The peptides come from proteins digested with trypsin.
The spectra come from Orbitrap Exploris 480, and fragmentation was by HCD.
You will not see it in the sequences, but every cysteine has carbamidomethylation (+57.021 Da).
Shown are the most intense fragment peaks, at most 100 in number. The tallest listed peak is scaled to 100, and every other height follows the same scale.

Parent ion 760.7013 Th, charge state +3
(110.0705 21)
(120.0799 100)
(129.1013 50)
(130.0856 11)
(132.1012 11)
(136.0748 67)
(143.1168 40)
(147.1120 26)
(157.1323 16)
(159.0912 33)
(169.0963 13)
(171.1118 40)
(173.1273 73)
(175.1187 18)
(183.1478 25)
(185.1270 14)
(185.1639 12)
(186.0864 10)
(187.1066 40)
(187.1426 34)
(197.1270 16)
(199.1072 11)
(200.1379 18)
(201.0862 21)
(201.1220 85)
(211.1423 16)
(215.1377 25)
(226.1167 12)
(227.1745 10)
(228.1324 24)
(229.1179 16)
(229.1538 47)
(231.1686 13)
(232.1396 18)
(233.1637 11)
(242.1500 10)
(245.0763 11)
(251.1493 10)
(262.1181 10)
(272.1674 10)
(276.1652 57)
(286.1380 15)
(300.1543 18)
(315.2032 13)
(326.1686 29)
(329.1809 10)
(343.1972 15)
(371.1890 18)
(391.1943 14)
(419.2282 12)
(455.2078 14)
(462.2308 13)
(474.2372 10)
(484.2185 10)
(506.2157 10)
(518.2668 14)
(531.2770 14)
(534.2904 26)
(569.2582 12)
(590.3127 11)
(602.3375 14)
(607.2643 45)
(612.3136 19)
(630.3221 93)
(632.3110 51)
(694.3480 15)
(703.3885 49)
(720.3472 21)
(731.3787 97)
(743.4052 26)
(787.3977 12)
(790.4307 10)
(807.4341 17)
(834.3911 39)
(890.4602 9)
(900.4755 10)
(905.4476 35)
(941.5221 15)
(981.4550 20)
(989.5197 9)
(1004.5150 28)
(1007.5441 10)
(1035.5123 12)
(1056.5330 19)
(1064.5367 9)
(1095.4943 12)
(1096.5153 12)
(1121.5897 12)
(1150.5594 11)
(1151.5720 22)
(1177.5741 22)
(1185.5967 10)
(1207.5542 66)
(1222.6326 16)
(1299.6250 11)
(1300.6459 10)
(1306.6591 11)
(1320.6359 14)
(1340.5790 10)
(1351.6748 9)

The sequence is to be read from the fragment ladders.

A neutral mass of 2279.082 Da follows from the precursor at m/z 760.7013 with charge 3+.

y fragments, read from the C-terminus, starting with one water and one proton (19.018):
y1 175.1187: +156.1009 = R
y2 276.1652: +101.0465 = T
y3 391.1943: +115.0291 = D
y4 506.2157: +115.0214 = D
y5 607.2643: +101.0486 = T
y6 720.3472: +113.0829 = L/I
y7 834.3911: +114.0439 = N
y8 981.4550: +147.0639 = F
y9 1095.4943: +114.0393 = N
Intact peptide (MH+) less the final y ion: 1184.60 = residues left unassigned

b series, reading in from the N-terminus, initial value a proton (1.007):
b 518.2668: +517.2595 = residues left unassigned
b 632.3110: +114.0442 = N
b 731.3787: +99.0677 = V
b 941.5221: +210.1434 = maybe L/I + P; order not shown
b 1056.5330: +115.0109 = D
b 1299.6250: +243.0920 = maybe D + Q, or E + N, or G + W; order not shown

From b 1056.5330, y 1095.4943 and the neutral mass: 129.07 = E

From these steps alone: [517.2595]NV[210.1434]DENFNLTDDTR. Leu and Ile weigh the same, so both are written L.

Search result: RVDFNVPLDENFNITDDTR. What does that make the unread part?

517.2595: RVDF, 517.265 by calculation
210.1434: PL, 210.137 by calculation
Calculated mass 2279.082 Da; observed 2279.082 Da.

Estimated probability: 99%
Peak annotations: 175.1187 y1+ +R | 276.1652 y2+ +T | 391.1943 y3+ +D | 506.2157 y4+ +D | 607.2643 y5+ +T | 720.3472 y6+ +I | 834.3911 y7+ +N | 981.4550 y8+ +F | 1095.4943 y9+ +N | 518.2668 b4+ | 632.3110 b5+ +N | 731.3787 b6+ +V | 941.5221 b8+ +PL | 1056.5330 b9+ +D | 1185.5967 b10+ +E | 1299.6250 b11+ +N | 120.0799 b2-NH3++ | 703.3885 a6+ | 326.1686 int PLD | 329.1809 int NIT | 455.2078 int PLDE